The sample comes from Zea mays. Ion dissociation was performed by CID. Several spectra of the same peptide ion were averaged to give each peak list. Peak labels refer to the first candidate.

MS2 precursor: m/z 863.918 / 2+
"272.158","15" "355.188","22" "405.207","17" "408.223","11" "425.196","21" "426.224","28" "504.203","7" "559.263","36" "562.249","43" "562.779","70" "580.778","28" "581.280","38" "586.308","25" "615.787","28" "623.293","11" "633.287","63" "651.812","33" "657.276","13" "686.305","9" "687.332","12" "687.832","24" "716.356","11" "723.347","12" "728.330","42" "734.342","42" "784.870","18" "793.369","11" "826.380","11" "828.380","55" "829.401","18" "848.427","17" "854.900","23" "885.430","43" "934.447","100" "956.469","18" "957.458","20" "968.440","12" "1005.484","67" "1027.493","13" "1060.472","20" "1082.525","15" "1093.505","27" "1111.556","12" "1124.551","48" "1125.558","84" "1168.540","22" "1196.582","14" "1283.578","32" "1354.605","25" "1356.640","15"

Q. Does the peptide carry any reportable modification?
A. No modifications to list.

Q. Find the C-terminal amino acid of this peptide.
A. K = lysine.

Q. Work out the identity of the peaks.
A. 934.447 -> y8 | 1005.484 -> y9 | 633.287 -> y5 | 828.380 -> y15++ | 562.249 -> y4 | 728.330 -> y13++ | 734.342 -> y6 | 559.263 -> b6 | 651.812 -> b13++ | 1283.578 -> y11 | 426.224 -> b5-H2O | 1354.605 -> y12 | 854.900 -> precursor-H2O++ | 355.188 -> b4-H2O | 1168.540 -> y10 | 425.196 -> y3 | 784.870 -> y14++ | 829.401 -> y7-H2O | 272.158 -> b3 | 793.369 -> b8

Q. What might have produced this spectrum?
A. ASLTADYASLTAHYDK
Match confidence: 99%

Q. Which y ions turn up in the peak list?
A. y3, y4, y5, y6, y8, y9, y10, y11, y12, y13, y14 and y15.

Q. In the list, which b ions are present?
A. b3, b6, b8 and b13.

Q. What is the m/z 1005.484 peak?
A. mz=1005.484; ion=y9; description=the last 9 residues (ASLTAHYDK), charge 1+